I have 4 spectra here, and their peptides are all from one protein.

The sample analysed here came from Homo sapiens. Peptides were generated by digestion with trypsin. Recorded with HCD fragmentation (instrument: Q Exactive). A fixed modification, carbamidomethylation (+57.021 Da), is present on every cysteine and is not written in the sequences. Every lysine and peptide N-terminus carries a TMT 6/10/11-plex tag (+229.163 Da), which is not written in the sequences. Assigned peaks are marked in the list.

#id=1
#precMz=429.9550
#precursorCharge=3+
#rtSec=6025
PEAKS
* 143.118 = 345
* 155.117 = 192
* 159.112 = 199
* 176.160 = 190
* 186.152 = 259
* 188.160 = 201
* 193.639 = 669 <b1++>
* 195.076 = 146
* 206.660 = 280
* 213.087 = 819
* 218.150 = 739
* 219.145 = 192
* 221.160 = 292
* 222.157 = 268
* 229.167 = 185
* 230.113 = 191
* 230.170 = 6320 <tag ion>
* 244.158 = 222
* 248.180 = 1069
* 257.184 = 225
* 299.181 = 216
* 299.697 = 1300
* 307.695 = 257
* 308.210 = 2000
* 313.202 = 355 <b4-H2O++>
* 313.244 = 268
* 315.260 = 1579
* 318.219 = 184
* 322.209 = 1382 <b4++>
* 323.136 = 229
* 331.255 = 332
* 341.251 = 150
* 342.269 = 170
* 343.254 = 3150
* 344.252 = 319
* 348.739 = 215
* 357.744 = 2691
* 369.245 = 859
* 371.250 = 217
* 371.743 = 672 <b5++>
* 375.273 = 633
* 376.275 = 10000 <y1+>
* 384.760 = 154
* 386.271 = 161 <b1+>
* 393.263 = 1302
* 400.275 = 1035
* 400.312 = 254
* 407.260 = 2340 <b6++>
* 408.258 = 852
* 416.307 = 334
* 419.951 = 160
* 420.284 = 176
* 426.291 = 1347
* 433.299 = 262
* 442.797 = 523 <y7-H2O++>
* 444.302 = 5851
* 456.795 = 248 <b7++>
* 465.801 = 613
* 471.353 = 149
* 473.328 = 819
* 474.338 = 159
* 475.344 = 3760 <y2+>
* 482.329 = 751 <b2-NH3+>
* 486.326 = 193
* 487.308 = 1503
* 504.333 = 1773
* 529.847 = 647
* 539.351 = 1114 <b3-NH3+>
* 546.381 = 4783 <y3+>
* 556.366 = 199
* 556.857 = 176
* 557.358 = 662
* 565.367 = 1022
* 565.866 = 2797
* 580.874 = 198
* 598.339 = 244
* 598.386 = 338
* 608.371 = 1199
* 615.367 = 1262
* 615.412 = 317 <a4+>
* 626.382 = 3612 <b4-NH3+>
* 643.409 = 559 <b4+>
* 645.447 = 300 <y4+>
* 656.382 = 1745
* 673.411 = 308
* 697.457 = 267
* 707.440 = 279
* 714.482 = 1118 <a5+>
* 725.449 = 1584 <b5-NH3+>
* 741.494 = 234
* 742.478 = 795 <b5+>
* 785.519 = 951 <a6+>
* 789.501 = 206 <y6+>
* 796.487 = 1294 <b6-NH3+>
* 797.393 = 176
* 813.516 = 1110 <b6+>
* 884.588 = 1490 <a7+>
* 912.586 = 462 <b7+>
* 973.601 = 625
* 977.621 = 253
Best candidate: RLGSVAVK (near certain)

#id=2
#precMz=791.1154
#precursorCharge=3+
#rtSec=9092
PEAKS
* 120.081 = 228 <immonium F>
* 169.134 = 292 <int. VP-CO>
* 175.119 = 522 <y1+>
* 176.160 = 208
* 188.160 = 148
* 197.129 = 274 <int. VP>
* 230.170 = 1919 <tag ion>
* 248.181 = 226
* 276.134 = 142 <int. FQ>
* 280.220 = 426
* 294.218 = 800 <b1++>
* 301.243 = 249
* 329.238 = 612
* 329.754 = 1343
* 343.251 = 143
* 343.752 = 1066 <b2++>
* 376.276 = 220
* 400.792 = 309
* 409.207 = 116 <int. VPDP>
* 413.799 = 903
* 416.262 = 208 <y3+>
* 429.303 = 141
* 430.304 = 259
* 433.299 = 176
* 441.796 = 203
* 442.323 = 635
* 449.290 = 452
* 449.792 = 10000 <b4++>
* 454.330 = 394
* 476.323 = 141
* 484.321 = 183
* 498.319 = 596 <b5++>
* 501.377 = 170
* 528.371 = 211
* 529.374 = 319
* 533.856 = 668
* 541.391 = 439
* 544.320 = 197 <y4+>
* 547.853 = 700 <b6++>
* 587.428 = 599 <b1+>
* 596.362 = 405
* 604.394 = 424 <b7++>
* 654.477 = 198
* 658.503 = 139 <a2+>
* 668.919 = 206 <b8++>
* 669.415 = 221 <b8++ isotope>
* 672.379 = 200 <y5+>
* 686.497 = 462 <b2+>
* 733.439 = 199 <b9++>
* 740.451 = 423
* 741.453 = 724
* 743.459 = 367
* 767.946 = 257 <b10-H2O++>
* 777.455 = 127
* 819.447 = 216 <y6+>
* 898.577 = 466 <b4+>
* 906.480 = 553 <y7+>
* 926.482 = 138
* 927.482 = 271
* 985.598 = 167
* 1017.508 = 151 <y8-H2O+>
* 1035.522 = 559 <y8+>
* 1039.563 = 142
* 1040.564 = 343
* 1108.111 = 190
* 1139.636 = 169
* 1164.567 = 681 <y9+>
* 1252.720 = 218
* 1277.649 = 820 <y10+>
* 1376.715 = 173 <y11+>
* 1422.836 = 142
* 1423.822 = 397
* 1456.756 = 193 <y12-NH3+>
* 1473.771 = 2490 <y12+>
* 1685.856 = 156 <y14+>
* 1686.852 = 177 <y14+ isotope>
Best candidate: KVPDPVLEESFQQLQR (near certain)
Likely also present: VLVLSQDYGK [z=2] - y1+ 376.276, y2+ 433.299, b2+ 442.323, b3+ 541.391, y3+ 596.362, b4+ 654.477, y6+ 926.482, y7+ 1039.563

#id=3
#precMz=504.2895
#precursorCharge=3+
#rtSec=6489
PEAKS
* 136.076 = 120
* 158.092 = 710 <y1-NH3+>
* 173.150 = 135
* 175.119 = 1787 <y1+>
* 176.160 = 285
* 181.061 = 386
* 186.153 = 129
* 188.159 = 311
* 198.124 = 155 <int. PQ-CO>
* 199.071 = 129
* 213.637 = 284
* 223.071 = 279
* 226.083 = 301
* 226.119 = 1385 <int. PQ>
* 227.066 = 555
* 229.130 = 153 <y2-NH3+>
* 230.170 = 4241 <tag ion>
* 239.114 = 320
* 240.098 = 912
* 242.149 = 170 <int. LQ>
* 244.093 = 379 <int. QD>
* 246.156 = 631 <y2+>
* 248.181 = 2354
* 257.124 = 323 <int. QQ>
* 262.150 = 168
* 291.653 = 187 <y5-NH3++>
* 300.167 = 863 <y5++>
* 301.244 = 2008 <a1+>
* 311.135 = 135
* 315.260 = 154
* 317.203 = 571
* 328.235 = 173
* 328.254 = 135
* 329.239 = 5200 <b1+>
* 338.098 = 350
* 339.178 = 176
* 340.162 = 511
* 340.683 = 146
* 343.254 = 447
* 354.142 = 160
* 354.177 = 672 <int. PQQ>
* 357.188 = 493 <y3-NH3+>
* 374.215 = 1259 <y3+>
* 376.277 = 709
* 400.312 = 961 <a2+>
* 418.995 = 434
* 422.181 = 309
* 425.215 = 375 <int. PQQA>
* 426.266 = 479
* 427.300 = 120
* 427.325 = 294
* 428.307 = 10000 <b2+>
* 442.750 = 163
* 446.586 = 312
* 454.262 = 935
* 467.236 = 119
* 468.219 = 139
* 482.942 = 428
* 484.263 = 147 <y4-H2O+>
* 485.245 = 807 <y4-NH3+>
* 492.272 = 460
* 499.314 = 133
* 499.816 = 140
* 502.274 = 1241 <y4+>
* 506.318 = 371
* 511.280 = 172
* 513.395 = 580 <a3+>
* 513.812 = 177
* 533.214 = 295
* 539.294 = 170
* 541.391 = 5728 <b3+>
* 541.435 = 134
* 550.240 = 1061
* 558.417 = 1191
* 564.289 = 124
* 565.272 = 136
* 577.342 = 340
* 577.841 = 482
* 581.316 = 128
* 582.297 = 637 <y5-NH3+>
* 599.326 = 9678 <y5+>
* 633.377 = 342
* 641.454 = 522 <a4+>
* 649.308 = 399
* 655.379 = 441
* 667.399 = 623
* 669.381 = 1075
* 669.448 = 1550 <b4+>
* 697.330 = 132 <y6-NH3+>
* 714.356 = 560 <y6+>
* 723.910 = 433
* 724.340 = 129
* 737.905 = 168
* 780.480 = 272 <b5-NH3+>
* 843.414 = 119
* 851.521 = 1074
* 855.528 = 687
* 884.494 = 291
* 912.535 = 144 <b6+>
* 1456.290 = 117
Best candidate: VVLQQDPQQAR (near certain)

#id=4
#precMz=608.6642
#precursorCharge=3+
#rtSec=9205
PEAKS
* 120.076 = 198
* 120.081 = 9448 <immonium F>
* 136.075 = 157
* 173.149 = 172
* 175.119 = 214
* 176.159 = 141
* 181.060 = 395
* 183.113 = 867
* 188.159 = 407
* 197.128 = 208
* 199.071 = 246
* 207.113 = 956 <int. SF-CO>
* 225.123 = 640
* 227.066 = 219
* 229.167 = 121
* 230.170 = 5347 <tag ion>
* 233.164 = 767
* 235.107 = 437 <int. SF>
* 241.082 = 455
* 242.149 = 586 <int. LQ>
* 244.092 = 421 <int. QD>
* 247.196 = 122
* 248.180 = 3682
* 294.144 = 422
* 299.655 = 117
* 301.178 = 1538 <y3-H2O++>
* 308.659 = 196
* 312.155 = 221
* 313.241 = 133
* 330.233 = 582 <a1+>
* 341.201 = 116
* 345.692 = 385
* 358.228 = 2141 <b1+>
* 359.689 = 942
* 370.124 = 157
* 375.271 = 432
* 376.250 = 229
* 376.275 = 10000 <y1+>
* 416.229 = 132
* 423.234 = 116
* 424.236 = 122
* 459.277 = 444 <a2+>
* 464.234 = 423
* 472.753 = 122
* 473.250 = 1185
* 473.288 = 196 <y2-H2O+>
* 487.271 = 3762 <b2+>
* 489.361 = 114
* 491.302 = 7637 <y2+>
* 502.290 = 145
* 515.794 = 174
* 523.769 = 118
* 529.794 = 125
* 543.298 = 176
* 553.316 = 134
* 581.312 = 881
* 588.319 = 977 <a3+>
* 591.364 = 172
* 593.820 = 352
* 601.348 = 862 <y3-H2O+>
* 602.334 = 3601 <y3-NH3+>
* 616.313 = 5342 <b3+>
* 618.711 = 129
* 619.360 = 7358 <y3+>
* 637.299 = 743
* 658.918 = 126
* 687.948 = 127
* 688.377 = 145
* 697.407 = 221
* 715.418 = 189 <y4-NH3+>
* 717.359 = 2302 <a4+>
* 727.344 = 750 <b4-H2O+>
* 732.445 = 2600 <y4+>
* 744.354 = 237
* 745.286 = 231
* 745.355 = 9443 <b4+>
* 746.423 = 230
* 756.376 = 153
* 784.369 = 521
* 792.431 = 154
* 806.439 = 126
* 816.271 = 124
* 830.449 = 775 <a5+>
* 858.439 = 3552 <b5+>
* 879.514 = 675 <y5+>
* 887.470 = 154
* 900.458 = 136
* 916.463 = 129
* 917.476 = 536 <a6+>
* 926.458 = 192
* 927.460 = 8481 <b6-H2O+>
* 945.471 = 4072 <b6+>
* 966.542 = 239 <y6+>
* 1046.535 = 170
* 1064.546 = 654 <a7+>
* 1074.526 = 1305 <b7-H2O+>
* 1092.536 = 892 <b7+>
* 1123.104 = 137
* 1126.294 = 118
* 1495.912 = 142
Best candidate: QEEELSFLQDK (near certain)

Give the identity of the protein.
Periplakin (PPL, O60437).